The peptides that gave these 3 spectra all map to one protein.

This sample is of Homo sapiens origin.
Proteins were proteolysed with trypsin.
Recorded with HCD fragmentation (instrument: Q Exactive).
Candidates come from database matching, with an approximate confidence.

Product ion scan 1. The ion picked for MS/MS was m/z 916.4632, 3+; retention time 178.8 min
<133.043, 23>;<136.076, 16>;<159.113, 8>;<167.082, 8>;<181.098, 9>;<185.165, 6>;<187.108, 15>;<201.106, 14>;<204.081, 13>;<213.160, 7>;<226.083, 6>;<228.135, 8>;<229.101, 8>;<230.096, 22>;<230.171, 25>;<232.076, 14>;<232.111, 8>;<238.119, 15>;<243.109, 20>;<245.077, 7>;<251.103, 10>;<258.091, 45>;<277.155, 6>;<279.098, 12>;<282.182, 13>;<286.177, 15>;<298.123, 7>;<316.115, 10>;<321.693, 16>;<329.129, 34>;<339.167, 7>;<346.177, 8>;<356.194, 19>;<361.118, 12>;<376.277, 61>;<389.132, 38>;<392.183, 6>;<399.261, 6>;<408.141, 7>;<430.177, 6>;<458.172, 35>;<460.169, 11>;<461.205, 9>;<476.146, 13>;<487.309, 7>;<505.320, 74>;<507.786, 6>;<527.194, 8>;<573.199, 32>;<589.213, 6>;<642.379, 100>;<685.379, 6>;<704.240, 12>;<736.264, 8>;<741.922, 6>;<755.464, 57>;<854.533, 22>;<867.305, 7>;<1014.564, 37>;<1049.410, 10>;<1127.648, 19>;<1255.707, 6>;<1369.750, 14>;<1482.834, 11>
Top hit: MPC(cam)AEDYLSVVLNQLC(cam)VLHEK(tmt)
Estimated probability: 0.99
Marked peaks: 133.043 is imm. C(cam) | 136.076 is imm. Y | 159.113 is internal SV-CO | 185.165 is internal VL-CO | 187.108 is internal SV | 201.106 is a2 | 204.081 is internal C(cam)A-CO | 213.160 is internal VL | 228.135 is internal LN | 229.101 is b2 | 230.096 is internal PC(cam)-CO | 230.171 is whole tag | 232.076 is internal C(cam)A | 243.109 is internal NQ | 245.077 is internal ED | 251.103 is internal DY-CO | 258.091 is internal PC(cam) | 277.155 is internal YL | 279.098 is internal DY | 286.177 is internal SVV | 316.115 is internal AED | 321.693 is y3 2+ | 329.129 is internal PC(cam)A | 356.194 is internal LNQ | 361.118 is internal C(cam)AE | 376.277 is y1 | 389.132 is b3 | 392.183 is internal DYL | 399.261 is internal LSVV | 408.141 is internal EDY | 458.172 is internal PC(cam)AE | 460.169 is b4 | 476.146 is internal C(cam)AED | 487.309 is y2-H2O | 505.320 is y2 | 507.786 is y6 2+ | 573.199 is internal PC(cam)AED | 589.213 is b5 | 642.379 is y3 | 685.379 is y9 2+ | 704.240 is b6 | 736.264 is internal PC(cam)AEDY | 741.922 is y10 2+ | 755.464 is y4 | 854.533 is y5 | 867.305 is b7 | 1014.564 is y6 | 1049.410 is b9-H2O | 1127.648 is y7 | 1255.707 is y8 | 1369.750 is y9 | 1482.834 is y10

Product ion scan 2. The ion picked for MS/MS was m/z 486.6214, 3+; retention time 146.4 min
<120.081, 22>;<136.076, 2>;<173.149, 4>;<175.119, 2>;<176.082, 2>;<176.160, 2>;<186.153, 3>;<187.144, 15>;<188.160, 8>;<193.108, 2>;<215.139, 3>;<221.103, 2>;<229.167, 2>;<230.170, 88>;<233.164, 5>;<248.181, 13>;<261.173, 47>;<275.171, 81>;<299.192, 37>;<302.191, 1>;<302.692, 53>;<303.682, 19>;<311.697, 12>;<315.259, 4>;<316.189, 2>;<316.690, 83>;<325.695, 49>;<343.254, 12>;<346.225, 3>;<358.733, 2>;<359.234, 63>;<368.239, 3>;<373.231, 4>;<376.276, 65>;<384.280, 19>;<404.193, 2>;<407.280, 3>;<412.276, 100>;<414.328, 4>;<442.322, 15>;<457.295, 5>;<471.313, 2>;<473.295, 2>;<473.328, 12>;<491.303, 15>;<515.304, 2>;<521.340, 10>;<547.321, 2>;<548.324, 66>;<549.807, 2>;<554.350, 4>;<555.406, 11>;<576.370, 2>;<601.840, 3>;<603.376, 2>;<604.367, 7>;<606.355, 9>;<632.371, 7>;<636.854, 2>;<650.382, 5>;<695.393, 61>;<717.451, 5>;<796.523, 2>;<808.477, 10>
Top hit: (tmt)-S(-h2o)LHTLFGDK(tmt)
Estimated probability: 0.90
Marked peaks: 120.081 is imm. F | 187.144 is internal TL-CO | 215.139 is internal TL | 230.170 is whole tag | 275.171 is b3 2+ | 299.192 is b1 | 316.690 is b4-H2O 2+ | 325.695 is b4 2+ | 373.231 is b5-H2O 2+ | 376.276 is y1 | 384.280 is a2 | 412.276 is b2 | 473.295 is y2-H2O | 491.303 is y2 | 521.340 is a3 | 548.324 is y3 | 632.371 is b4-H2O | 650.382 is b4 | 695.393 is y4 | 808.477 is y5

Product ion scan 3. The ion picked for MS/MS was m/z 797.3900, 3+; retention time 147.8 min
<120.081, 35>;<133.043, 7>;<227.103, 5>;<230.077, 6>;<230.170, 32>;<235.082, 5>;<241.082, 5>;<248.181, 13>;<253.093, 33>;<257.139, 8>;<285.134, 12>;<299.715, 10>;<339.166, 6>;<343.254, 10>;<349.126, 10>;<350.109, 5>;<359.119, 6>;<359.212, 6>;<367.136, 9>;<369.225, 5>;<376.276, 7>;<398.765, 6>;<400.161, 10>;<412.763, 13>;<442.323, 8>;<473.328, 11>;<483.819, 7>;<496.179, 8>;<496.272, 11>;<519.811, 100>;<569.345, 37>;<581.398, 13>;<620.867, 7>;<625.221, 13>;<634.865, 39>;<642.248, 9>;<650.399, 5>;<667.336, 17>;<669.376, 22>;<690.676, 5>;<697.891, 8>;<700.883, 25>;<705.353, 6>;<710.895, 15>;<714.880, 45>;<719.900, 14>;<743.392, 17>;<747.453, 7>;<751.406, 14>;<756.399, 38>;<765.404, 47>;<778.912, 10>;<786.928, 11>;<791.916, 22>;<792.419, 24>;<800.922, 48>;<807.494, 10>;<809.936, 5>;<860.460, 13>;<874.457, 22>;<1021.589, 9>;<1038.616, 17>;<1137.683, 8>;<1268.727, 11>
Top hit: (tmt)-LVRPEVDVMC(cam)TAFHDNEE
Estimated probability: 0.90
Marked peaks: 120.081 is imm. F | 133.043 is imm. C(cam) | 227.103 is internal PE | 230.077 is internal DN | 230.170 is whole tag | 253.093 is internal HD | 257.139 is internal FH-CO | 285.134 is internal FH | 299.715 is b3 2+ | 343.254 is b1 | 359.119 is internal DNE | 367.136 is internal HDN | 400.161 is internal FHD | 412.763 is b5 2+ | 442.323 is b2 | 496.179 is internal HDNE | 519.811 is b7 2+ | 569.345 is b8 2+ | 581.398 is b3-NH3 | 625.221 is y5-H2O | 634.865 is b9 2+ | 714.880 is b10 2+ | 756.399 is b11-H2O 2+ | 765.404 is b11 2+ | 791.916 is b12-H2O 2+ | 792.419 is b12-H2O 2+ M+1 | 800.922 is b12 2+ | 807.494 is b5-NH3 | 874.457 is b13 2+ | 1021.589 is b7-NH3 | 1038.616 is b7 | 1137.683 is b8 | 1268.727 is b9

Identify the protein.
Albumin (ALB, P02768).

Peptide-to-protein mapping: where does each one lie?
SLHTLFGDK (89-97), LVRPEVDVMCTAFHDNEE (139-156), MPCAEDYLSVVLNQLCVLHEK (470-490).

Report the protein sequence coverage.
Coverage by residue: 48 of 609 (8%).